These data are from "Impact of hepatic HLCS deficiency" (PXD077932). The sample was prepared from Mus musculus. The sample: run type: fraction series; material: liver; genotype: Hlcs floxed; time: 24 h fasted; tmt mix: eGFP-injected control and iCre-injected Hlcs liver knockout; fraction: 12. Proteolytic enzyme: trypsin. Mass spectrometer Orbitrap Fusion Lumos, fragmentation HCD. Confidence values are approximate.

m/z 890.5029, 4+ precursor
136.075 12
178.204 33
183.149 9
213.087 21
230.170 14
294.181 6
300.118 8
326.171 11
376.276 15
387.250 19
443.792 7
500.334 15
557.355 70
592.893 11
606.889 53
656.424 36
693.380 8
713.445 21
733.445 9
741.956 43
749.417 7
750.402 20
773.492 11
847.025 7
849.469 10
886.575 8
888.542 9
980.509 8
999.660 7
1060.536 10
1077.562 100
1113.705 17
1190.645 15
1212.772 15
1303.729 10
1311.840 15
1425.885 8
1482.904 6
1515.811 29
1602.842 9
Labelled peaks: {"immonium Y": 136.075, "internal PD": 213.087, "cleaved tag": 230.170, "internal SPD": 300.118, "internal PDI": 326.171, "b3^2+": 387.250, "b4^2+": 443.792, "b5^2+": 500.334, "b6^2+": 557.355, "b7^2+": 606.889, "b8^2+": 656.424, "y6": 693.380, "b9^2+": 713.445, "b10-NH3^2+": 733.445, "b10^2+": 741.956, "y7": 750.402, "b3": 773.492, "b12^2+": 847.025, "y8": 849.469, "b4": 886.575, "b13-H2O^2+": 888.542, "y9": 980.509, "b5": 999.660, "y10-NH3": 1060.536, "y10": 1077.562, "b6": 1113.705, "y11": 1190.645, "b7": 1212.772, "y12": 1303.729, "b8": 1311.840, "b9": 1425.885, "b10": 1482.904, "y14": 1515.811, "y15": 1602.842}
Call: (tmt)-K(tmt)ADIINVVNGPITYSPDILPMVGPHQGVR
Match confidence: 99%
Modifications: a TMT 6/10/11-plex tag on the N-terminus and a TMT 6/10/11-plex tag on K1
Elemental formula: C155[13C]8H266N40[15N]2O44S
Theoretical neutral mass: 3557.9798 Da
Mass error: +0.8 ppm
Matched intensity: 89%
Bonds covered: 18 of 28
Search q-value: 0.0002
Protein: Dimethylglycine dehydrogenase, mitochondrial (Dmgdh, Q9DBT9)
Position in protein: 354-382
Observed mass: 3557.982 Da
Order not shown by the fragments: K1-D3, P11-I12, T13-Y14, P16-D17, P24-R29